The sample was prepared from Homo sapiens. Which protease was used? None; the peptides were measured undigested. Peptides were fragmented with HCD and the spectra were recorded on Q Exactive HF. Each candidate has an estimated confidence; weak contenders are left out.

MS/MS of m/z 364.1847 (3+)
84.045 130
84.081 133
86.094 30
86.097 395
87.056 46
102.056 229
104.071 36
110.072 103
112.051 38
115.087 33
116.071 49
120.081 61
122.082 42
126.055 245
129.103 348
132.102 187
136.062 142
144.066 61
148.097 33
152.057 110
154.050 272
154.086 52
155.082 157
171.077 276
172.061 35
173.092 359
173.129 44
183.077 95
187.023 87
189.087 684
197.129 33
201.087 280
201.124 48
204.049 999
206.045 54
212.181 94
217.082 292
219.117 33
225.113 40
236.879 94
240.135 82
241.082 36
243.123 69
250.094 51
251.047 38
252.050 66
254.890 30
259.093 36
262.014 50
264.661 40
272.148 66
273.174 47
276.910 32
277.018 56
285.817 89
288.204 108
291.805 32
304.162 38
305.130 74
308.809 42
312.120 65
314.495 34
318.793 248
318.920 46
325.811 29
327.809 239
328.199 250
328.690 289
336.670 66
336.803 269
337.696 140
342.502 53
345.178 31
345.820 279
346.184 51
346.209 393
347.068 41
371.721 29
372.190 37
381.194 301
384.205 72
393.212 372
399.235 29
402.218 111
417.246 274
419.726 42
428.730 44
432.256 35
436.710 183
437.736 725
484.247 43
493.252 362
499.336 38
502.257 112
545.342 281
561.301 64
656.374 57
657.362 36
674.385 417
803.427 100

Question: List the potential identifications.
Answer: SEAEEKERL
Chance of being right: 99%
Lower-ranked matches: -

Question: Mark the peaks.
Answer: imm E-H2O 84.05; imm K-NH3 84.08; imm L/I 86.10; imm E 102.06; y1 132.10; a2 189.09; b2 217.08; y4-NH3²⁺ 264.66; y4²⁺ 273.17; y2 288.20; y5-H2O²⁺ 328.69; y5²⁺ 337.70; y6-H2O²⁺ 393.21; y3-H2O 399.24; y6²⁺ 402.22; y3 417.25; y7-H2O²⁺ 428.73; y7²⁺ 437.74; y8-H2O²⁺ 493.25; y8²⁺ 502.26; y4 545.34; y5-H2O 656.37; y5-NH3 657.36; y5 674.39; y6 803.43

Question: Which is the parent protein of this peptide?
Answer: Hepatocyte growth factor-regulated tyrosine kinase substrate (HGS, O14964), residues 272 to 280.

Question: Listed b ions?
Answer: b2.